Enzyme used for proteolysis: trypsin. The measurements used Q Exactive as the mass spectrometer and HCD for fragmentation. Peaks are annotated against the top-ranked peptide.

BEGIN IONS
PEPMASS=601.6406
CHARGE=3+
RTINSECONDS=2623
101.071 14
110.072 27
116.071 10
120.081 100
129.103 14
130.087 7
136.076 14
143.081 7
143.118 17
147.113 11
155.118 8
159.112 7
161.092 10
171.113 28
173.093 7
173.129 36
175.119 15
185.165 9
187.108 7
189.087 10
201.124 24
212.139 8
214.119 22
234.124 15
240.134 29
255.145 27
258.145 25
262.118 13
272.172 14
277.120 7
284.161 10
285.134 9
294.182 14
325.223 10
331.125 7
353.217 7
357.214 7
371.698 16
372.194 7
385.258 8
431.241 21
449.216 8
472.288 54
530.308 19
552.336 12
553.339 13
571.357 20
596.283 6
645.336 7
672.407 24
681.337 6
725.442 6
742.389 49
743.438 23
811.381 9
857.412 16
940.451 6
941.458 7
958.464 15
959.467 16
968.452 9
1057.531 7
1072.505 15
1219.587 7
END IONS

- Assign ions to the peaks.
  147.11 = y1, 294.18 = y2, 431.24 = y3, 530.31 = y4, 645.34 = y5, 742.39 = y6, 371.70 = y6++, 857.41 = y7, 1072.51 = y9, 171.11 = b2, 258.15 = b3, 129.10 = y1-H2O, 130.09 = y1-NH3, 968.45 = y8-NH3, 240.13 = b3-H2O, 353.22 = b4-H2O, 143.12 = a2, 173.13 = internal SI-CO, 201.12 = internal SI, 214.12 = internal VN, 234.12 = internal NF-CO, 262.12 = internal NF, 285.13 = internal HF, 331.13 = internal SQD, 357.21 = internal GSIV, 449.22 = internal PDVH, 596.28 = internal PDVHF, 101.07 = immonium Q, 110.07 = immonium H, 120.08 = immonium F

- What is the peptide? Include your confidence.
  LGSIVNFSQDPDVHFK
Conf.: very high, 99%

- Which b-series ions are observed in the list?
  b2 and b3.

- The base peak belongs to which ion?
  The ion observed at m/z 120.081 is immonium F. It represents the immonium ion of phenylalanine.

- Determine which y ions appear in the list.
  y1, y2, y3, y4, y5, y6, y7 and y9.